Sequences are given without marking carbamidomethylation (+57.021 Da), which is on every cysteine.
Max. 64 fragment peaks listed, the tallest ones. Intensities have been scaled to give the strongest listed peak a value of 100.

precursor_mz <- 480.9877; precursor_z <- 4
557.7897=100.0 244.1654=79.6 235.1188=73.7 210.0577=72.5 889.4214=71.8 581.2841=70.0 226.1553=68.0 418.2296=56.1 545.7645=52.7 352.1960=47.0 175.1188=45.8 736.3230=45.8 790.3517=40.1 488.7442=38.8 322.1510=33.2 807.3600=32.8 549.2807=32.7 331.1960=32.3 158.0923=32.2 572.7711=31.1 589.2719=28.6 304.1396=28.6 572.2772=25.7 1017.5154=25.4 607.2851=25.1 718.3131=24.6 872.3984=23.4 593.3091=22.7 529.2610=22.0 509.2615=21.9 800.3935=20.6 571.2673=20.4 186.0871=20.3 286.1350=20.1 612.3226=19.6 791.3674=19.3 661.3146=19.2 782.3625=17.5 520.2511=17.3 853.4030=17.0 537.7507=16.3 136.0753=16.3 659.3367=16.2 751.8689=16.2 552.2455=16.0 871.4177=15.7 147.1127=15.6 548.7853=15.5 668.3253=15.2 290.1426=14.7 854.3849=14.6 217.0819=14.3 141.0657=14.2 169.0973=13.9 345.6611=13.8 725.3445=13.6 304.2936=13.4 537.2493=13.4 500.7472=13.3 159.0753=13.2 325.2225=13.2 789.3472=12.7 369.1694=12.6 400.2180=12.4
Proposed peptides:
- SPHPTSEAPKVENESSPK	almost certain
Elemental formula: C81H129N23O31; Theoretical neutral mass: 1919.9225 Da; Error: -0.4 ppm; Cleavages seen: 14 of 17; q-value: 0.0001; Organism: Toxoplasma gondii; Observed mass: 1919.922 Da; Order taken from the database: S1-H3, N13-E14
Marked peaks:
y1: 147.11
AP internal: 169.10
SE internal: 217.08
y2-H2O: 226.16
PH internal: 235.12
y2: 244.17
b3: 322.15
PKV internal: 325.22
y3: 331.20
y4-H2O: 400.22
y4: 418.23
y9-NH3++: 500.75
y9++: 509.26
b5: 520.25
y5-H2O: 529.26
y10-H2O++: 548.79
y10-NH3++: 549.28
y10++: 557.79
b6-H2O: 589.27
y11++: 593.31
b6: 607.29
y6: 661.31
b7-H2O: 718.31
b7: 736.32
y14++: 751.87
b8-H2O: 789.35
y7: 790.35
y15++: 800.39
b8: 807.36
y8-H2O: 871.42
y8-NH3: 872.40
y8: 889.42
y9: 1017.52

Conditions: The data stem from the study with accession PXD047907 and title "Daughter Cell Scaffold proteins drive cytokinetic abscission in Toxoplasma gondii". The sample analysed here came from Toxoplasma gondii GT1. Sample details: material: tachyzoites. Protease for the digest: trypsin. Instrument = Q Exactive.